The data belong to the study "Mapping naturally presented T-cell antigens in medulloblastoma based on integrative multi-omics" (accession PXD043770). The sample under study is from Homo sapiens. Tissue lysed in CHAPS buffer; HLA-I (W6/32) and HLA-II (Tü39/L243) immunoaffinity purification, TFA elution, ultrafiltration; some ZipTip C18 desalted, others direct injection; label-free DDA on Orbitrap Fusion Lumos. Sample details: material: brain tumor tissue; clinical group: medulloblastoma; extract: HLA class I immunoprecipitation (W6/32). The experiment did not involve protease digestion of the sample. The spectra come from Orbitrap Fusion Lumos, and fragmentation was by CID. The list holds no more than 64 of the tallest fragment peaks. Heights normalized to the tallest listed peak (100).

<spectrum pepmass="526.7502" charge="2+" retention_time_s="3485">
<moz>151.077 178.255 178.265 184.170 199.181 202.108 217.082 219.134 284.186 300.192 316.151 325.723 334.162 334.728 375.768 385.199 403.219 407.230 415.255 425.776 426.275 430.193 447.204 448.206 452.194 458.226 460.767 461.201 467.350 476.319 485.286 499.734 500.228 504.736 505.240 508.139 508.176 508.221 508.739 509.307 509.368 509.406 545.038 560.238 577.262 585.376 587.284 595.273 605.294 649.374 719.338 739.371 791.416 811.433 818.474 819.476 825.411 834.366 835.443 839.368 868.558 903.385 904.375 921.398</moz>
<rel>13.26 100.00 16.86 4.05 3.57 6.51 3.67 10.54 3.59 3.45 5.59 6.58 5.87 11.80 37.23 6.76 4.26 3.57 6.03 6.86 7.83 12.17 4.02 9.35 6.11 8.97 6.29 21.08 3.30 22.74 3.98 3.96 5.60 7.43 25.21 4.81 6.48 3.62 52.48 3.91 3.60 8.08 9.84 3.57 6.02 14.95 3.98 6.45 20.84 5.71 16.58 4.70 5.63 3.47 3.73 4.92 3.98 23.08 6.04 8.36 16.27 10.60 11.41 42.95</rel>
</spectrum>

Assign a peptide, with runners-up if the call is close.
  QLSEFNDSL (confidence 99%)

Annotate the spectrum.
219.134	y2
334.162	y3
448.206	y4
595.273	y5
458.226	b4
605.294	b5
719.338	b6
834.366	b7
921.398	b8
316.151	y3-H2O
430.193	y4-H2O
577.262	y5-H2O
587.284	b5-H2O
903.385	b8-H2O
904.375	b8-NH3